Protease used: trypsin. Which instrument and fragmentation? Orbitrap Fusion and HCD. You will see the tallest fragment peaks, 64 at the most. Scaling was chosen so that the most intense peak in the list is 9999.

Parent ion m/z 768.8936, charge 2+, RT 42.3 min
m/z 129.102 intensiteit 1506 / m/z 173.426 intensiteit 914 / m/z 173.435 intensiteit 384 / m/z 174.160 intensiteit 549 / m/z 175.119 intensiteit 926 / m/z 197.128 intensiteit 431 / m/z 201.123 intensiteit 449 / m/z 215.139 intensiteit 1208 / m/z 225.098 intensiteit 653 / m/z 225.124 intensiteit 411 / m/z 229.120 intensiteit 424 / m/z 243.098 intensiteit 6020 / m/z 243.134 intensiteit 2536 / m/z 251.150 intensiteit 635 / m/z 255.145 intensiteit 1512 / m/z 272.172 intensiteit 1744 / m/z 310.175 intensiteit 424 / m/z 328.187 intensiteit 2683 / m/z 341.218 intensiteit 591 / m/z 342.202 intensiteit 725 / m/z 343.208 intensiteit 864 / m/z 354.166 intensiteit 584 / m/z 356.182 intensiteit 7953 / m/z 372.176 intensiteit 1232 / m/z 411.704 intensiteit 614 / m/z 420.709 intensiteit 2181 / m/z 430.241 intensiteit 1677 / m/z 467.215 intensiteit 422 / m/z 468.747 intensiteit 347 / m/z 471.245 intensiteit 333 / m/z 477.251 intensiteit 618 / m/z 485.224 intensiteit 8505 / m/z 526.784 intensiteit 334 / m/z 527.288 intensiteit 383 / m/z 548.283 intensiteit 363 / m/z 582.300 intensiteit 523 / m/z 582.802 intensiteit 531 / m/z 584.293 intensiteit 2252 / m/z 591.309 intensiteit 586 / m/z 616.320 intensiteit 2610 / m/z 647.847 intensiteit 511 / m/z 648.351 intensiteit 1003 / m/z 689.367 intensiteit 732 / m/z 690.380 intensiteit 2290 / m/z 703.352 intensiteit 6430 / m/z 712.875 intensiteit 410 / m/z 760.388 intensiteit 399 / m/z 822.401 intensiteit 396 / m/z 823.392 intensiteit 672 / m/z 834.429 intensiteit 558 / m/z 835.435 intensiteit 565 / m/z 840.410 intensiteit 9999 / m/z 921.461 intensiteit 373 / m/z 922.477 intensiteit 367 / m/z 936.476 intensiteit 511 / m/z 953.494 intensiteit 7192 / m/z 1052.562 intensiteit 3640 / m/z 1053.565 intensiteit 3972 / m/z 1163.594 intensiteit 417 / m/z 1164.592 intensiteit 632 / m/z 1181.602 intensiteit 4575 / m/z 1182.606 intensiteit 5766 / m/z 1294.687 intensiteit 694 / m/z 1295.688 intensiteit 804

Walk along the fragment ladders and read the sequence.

With m/z 768.8936 and charge 2+, the precursor has a neutral mass of 1535.773 Da.

y-ion series, C-terminus onward, starting at 19.018 (water plus a proton):
y1 175.119: +156.101 = R
y2 272.172: +97.053 = P
y3 343.208: +71.036 = A
y4 430.241: +87.033 = S
y5 616.320: +186.079 = W
y6 703.352: +87.032 = S
y7 840.410: +137.058 = H
y8 953.494: +113.084 = L/I
y9 1052.562: +99.068 = V
y10 1181.602: +129.040 = E
y11 1294.687: +113.085 = L/I
Last y ion to whole peptide (MH+): 242.09 = a gap consistent with N + Q

Stepping through the b ions from the N-terminus, beginning from a proton (1.007):
b2 243.098: +242.091 = a gap consistent with N + Q
b3 356.182: +113.084 = L/I
b4 485.224: +129.042 = E
b5 584.293: +99.069 = V
b7 834.429: +250.136 = a gap consistent with H + L/I
b8 921.461: +87.032 = S

These steps get as far as [242.091]LEVLHSWSAPR, leaving the gaps open. L stands for leucine or isoleucine, which have the same mass.

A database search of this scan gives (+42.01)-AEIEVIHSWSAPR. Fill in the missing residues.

242.091 Da is (+42.01)-AE, whose residues add up to 242.090.
Total: 1535.773 Da calculated, 1535.773 Da from the precursor.

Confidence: very high
Labelled peaks:
- y7, 840.410
- b4, 485.224
- b3, 356.182
- y8, 953.494
- y6, 703.352
- b2, 243.098
- y10 iso1, 1182.606
- y10, 1181.602
- y9 iso1, 1053.565
- y9, 1052.562
- a3, 328.187
- y5, 616.320
- int EI, 243.134
- b5, 584.293
- y7++, 420.709
- y2, 272.172
- y4, 430.241
- y2-NH3, 255.145
- int EIE, 372.176
- int EI-CO, 215.139
- y1, 175.119
- y3, 343.208
- y11 iso1, 1295.688
- int IEV, 342.202
- y11, 1294.687
- y7-NH3, 823.392
- int HS, 225.098
- int IH, 251.150
- y8++, 477.251
- y7-H2O++, 411.704
- y10++, 591.309
- int EIE-H2O, 354.166
- b7 iso1, 835.435
- b7, 834.429
- y10-H2O++ iso1, 582.802
- y10-H2O++, 582.300
- y11++, 647.847
- y8-NH3, 936.476
- int EV-CO, 201.123
- int EV, 229.120
- b4-H2O, 467.215
- y10-H2O, 1163.594
- int EI-H2O, 225.124
- y7-H2O, 822.401
- y9++ iso1, 527.288
- b8, 921.461
- y9++, 526.784
- int EIEV, 471.245